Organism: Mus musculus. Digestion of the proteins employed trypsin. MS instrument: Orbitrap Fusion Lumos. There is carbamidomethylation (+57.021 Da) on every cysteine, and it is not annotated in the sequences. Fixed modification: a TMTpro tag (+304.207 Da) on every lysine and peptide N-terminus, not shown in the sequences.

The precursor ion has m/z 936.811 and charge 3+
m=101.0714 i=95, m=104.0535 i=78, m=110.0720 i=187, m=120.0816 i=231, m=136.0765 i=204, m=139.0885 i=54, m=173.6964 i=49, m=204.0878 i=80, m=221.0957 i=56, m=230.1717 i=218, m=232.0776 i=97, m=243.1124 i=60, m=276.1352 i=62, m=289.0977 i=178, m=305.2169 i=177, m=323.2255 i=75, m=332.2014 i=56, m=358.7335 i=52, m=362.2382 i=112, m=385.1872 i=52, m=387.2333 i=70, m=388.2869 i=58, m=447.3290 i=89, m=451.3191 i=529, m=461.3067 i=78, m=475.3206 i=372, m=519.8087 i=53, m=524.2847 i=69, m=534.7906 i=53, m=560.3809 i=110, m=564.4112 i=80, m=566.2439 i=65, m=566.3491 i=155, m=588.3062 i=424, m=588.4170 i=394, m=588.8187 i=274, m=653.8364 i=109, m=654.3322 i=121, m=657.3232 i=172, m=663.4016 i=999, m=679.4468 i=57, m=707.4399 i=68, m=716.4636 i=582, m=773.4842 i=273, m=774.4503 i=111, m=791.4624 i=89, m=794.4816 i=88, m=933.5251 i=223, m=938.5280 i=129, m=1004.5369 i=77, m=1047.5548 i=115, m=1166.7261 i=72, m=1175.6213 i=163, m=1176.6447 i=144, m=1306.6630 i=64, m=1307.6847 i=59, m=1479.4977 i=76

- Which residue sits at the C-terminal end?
  K, that is, lysine.

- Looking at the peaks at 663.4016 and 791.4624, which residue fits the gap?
  The difference is 128.0608, which corresponds to glutamine (Q), residue mass 128.0586.

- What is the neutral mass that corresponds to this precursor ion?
  That works out to 2807.411 Da: (m/z − 1.00728) × 3.

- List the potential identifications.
  GILQGCNQMCAGYLFQPDK
Certainty: almost certain, 99%
Runners-up: nothing close

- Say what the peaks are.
  imm. Q (101.0714); imm. M (104.0535); imm. F (120.0816); imm. Y (136.0765); internal-CA (232.0776); internal-FQ (276.1352); internal-CAG (289.0977); tag ion (305.2169); y3++ (332.2014); b1 (362.2382); y4-H2O++ (387.2333); a2 (447.3290); y1 (451.3191); b2 (475.3206); y2 (566.3491); y3 (663.4016); b4 (716.4636); b5 (773.4842); y4 (791.4624); b6 (933.5251); y5 (938.5280); b7 (1047.5548); b8 (1175.6213); b9 (1306.6630)